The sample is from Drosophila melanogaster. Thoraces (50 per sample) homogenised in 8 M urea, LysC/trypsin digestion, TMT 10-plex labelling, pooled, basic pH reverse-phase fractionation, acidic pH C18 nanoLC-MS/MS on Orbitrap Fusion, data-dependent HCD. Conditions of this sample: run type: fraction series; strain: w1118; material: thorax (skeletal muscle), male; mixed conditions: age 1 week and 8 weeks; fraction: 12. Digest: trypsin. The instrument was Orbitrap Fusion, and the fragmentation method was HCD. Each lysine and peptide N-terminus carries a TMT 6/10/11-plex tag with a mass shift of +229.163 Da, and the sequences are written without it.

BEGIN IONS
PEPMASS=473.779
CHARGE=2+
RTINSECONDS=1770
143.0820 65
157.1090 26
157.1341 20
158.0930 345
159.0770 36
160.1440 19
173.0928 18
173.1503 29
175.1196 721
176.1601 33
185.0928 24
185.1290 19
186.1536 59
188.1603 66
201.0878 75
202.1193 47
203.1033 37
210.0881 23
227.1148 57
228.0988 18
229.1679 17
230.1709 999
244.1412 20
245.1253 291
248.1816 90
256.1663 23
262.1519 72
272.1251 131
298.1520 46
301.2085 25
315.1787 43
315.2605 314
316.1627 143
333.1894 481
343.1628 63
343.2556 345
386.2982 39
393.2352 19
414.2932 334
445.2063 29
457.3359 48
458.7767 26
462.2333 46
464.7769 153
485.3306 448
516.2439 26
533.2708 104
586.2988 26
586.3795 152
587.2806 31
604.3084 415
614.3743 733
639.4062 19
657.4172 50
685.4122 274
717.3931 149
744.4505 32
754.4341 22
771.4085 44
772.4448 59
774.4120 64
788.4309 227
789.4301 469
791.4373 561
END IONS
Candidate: IAAEASR (confidence 99%)
Modified residues: only the fixed ones
Molecular formula: C37[13C]4H72N11[15N]O13
Calculated mass: 945.5446 Da
Bonds covered: 6 of 6
Protein match: Histone H2B (His2B, P02283)
Location: 71-77
Protein's organism: Drosophila melanogaster
Observed mass: 945.543 Da
Residues whose order the peaks leave open: none
Interpreted peaks: 143.0820 -> internal AA; 157.1090 -> y1-H2O; 158.0930 -> y1-NH3; 159.0770 -> internal AS; 173.0928 -> internal AE-CO; 175.1196 -> y1; 201.0878 -> internal AE; 230.1709 -> tag ion; 244.1412 -> y2-H2O; 245.1253 -> y2-NH3; 262.1519 -> y2; 272.1251 -> internal AAE; 315.1787 -> y3-H2O; 315.2605 -> a1; 316.1627 -> y3-NH3; 333.1894 -> y3; 343.1628 -> internal AAEA; 343.2556 -> b1; 386.2982 -> a2; 414.2932 -> b2; 445.2063 -> y4-NH3; 457.3359 -> a3; 462.2333 -> y4; 464.7769 -> precursor-H2O++; 485.3306 -> b3; 516.2439 -> y5-NH3; 533.2708 -> y5; 586.2988 -> y6-H2O; 586.3795 -> a4; 587.2806 -> y6-NH3; 604.3084 -> y6; 614.3743 -> b4; 657.4172 -> a5; 685.4122 -> b5; 744.4505 -> a6; 754.4341 -> b6-H2O; 772.4448 -> b6